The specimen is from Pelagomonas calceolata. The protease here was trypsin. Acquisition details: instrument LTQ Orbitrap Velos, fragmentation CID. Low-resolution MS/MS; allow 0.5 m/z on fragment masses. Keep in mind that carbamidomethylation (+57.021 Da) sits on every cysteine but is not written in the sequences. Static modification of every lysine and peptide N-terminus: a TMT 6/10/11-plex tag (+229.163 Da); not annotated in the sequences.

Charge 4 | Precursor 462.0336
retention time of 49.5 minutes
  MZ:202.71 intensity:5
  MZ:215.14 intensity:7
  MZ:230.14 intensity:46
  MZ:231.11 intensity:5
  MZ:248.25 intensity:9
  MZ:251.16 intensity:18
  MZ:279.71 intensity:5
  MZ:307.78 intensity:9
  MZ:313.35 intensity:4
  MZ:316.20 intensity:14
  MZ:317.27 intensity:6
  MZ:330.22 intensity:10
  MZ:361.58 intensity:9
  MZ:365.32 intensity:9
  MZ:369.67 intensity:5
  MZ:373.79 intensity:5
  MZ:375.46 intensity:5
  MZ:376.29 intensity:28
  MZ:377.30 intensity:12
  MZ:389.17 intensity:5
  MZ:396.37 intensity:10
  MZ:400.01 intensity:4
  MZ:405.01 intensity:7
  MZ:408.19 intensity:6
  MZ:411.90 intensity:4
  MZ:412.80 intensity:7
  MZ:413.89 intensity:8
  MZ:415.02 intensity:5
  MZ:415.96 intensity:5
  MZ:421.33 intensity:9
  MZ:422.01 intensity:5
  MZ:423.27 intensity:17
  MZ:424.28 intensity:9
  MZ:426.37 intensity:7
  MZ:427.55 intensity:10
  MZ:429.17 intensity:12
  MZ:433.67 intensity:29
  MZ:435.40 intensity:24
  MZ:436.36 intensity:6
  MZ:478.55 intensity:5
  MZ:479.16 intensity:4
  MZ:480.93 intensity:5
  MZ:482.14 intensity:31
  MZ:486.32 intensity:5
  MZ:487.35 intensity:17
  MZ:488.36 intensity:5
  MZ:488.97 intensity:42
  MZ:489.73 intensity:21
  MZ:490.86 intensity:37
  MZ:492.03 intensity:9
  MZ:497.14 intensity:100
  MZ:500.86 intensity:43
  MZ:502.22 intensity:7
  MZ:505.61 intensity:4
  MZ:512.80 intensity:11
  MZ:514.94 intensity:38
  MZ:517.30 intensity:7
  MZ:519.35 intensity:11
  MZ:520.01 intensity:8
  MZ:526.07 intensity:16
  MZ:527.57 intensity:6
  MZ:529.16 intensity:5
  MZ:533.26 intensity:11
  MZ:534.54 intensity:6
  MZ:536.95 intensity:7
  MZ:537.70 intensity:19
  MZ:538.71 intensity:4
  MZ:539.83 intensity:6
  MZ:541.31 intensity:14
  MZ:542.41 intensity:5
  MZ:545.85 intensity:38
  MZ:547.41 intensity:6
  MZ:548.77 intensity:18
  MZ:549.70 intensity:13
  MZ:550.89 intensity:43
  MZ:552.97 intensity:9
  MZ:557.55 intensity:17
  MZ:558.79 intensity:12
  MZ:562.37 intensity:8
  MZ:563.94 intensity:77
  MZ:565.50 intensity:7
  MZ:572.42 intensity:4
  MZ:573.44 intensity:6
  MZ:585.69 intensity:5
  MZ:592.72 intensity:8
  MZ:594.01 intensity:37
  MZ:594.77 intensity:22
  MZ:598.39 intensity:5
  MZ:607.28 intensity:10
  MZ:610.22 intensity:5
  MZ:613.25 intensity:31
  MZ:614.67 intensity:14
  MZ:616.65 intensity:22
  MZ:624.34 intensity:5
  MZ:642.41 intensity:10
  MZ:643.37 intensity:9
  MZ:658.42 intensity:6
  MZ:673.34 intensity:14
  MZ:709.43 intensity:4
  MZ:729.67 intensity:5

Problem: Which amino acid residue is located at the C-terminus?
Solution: Residue: lysine (K).

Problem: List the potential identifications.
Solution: RDGTPLMVITRK
Posterior probability: 99%

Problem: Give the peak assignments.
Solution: 251.16 b2(2+), 330.22 b4(2+), 376.29 y1, 435.40 b6(2+), 488.97 y6(2+), 490.86 b11(3+), 500.86 b7(2+), 541.31 b3-17 or b8-18(2+), 545.85 y7(2+), 594.01 y8(2+)